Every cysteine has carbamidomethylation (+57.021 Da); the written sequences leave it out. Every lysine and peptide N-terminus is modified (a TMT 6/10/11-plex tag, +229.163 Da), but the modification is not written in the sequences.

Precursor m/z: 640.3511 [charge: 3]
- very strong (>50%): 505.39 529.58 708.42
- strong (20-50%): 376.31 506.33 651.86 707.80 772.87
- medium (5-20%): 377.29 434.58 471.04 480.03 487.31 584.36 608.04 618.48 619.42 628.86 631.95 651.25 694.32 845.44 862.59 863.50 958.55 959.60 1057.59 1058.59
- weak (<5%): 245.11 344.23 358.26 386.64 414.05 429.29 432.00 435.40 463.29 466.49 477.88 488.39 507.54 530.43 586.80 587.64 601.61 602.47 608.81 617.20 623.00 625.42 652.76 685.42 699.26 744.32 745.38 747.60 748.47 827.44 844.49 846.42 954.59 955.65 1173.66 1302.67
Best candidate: QQEETLVDEIEK
Certainty: confident, 99%
Modified residues: only the fixed ones | Backbone bonds with an ion: 8 of 11 | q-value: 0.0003 | Source protein: Structural maintenance of chromosomes protein 1B (SMC1B, Q8NDV3) | Residues: 454-465 | Precursor neutral mass: 1918.031 Da
Matched peaks: y1 at 376.31, y1 M+1 at 377.29, b6-H2O++ at 471.04, b6++ at 480.03, y2-H2O at 487.31, y2 at 505.39, y2 M+1 at 506.33, b7++ at 529.58, b8++ at 586.80, y3 at 618.48, b9++ at 651.25, b10++ at 707.80, b4 at 744.32, y4 at 747.60, b11++ at 772.87, b5-H2O at 827.44, y5-H2O at 844.49, b5 at 845.44, b5 M+1 at 846.42, y5 at 862.59, b6 at 958.55, b7 at 1057.59

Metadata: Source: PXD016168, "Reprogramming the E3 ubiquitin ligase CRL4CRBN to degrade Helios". The sample under study is from Homo sapiens. The sample: run type: fraction series; strain: Jurkat; material: cells; health: T-cell acute lymphoblastic leukemia cell line; time: 4 hours; tmt channels: vehicle (DMSO) x3, ALV1 1 µM, ALV2 1 µM; fraction: 11. Digestion enzyme: trypsin. Run on Orbitrap Fusion Lumos, fragmented with CID. Low-resolution MS/MS; allow 0.5 m/z on fragment masses.